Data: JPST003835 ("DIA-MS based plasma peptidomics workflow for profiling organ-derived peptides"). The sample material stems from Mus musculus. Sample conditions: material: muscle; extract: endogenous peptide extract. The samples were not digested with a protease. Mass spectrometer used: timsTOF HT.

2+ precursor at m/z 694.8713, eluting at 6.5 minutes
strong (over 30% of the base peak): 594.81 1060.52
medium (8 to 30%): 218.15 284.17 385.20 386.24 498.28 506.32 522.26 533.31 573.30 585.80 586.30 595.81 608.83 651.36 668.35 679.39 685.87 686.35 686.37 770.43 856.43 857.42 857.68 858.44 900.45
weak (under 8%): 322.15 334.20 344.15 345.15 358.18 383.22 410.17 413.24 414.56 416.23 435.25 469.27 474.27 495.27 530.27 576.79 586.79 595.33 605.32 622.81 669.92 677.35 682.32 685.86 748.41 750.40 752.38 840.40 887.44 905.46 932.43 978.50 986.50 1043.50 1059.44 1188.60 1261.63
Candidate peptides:
1) SLKGFSQQTQHK (confidence 0.99)
Modified residues: none | Theoretical neutral mass: 1387.7208 Da | Mass error: +5.2 ppm | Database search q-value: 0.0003 | Measured neutral mass: 1387.728 Da | Residues whose order the peaks leave open: Q8-Q10, H11-K12
Fragment assignments: 284.17: y2 | 385.20: y6^2+ | 856.43: y7 | 1060.52: y9 | 1188.60: y10 | 594.81: y10^2+ | 651.36: y11^2+ | 386.24: b4 | 533.31: b5 | 748.41: b7 | 495.27: y4-18 | 752.38: y6-17 | 1043.50: y9-17 | 585.80: y10-18^2+ | 586.30: y10-17^2+ | 858.44: b8-18 | 685.86: precursor-18^2+ | 686.35: precursor-17^2+ | 344.15: internal-SQQ